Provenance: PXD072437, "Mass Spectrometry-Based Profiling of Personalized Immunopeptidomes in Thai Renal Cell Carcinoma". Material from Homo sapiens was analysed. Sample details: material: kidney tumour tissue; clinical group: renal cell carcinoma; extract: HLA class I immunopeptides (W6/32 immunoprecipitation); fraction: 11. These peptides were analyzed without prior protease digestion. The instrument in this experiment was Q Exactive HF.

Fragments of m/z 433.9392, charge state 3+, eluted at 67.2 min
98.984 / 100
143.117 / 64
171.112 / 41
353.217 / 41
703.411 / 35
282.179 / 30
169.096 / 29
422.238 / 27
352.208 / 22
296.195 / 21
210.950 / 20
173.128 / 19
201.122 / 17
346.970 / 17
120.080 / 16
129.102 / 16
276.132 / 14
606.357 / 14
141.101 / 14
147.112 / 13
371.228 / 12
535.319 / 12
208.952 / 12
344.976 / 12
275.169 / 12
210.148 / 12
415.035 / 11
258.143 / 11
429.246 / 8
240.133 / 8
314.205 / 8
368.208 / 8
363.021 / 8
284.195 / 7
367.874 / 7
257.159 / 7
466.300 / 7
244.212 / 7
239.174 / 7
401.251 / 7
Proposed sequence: AVLSILPAIFQK
Estimated probability: 99%
PTMs: none | Chemical formula: C63H106N14O15 | Precursor mass error: -0.3 ppm | Protein match: Transmembrane protein 41B (TMEM41B, Q5BJD5) | Protein positions: 273-284 | Precursor neutral mass: 1298.796 Da
Matched peaks:
147.11,y1
275.17,y2
422.24,y3
535.32,y4
606.36,y5
703.41,y6
352.21,y6^2
171.11,b2
284.20,b3
371.23,b4
129.10,y1-H2O
257.16,y2-H2O
258.14,y2-NH3
353.22,b4-H2O
466.30,b5-H2O
143.12,a2
141.10,internal PA-CO
169.10,internal PA
173.13,internal LS-CO
201.12,internal LS
276.13,internal FQ
282.18,internal LPA
296.20,internal LSI-H2O
314.21,internal LSI
429.25,internal PAIF
120.08,Imm-F